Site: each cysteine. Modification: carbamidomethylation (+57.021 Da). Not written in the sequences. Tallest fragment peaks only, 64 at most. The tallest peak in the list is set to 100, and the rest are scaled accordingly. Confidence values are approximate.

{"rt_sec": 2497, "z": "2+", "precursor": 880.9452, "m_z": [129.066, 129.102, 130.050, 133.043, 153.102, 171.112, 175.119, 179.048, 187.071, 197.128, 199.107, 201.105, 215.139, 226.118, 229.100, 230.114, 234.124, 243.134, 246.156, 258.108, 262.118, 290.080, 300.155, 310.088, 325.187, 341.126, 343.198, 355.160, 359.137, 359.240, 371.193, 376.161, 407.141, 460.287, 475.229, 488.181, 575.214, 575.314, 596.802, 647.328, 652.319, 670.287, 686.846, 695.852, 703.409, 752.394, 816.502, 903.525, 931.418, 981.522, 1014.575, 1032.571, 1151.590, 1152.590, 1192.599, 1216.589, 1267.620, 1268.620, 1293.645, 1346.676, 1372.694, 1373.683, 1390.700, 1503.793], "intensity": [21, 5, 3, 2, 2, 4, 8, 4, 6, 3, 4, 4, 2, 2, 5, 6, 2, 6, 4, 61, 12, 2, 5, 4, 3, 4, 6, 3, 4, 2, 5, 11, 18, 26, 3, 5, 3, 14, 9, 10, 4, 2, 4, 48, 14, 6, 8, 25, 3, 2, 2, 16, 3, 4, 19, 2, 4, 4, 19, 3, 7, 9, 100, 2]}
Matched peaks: 129.07 -> b2, 133.04 -> imm. C(cam), 171.11 -> internal PT-CO, 175.12 -> y1, 187.07 -> internal GE, 197.13 -> internal TI-H2O, 199.11 -> internal PT, 215.14 -> internal TI, 230.11 -> a3, 243.13 -> internal EL, 246.16 -> y2, 258.11 -> b3, 290.08 -> internal CE, 300.16 -> internal GEL, 341.13 -> internal PTC-H2O, 343.20 -> a4, 359.14 -> internal PTC, 359.24 -> y3, 371.19 -> b4, 460.29 -> y4, 488.18 -> internal PTCE, 575.21 -> internal PTCES, 575.31 -> y5, 596.80 -> y10(2+), 647.33 -> y11(2+), 686.85 -> y12-H2O(2+), 695.85 -> y12(2+), 703.41 -> y6, 752.39 -> y13(2+), 903.53 -> y8, 1032.57 -> y9, 1192.60 -> y10, 1293.65 -> y11, 1372.69 -> y12-H2O, 1373.68 -> y12-NH3, 1390.70 -> y12, 1503.79 -> y13
Putative peptide: AGELPTCESLKDTIAR, confident
Molecular formula: C73H125N21O27S
Precursor mass error: -0.9 ppm
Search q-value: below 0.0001
Residues the ladder does not order: A1-G2, S9-L10

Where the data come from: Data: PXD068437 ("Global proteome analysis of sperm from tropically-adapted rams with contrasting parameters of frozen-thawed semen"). Species sampled: Ovis aries. The sample: strain: hair sheep. For digestion, trypsin was used. What were the spectra measured on? Q Exactive Plus.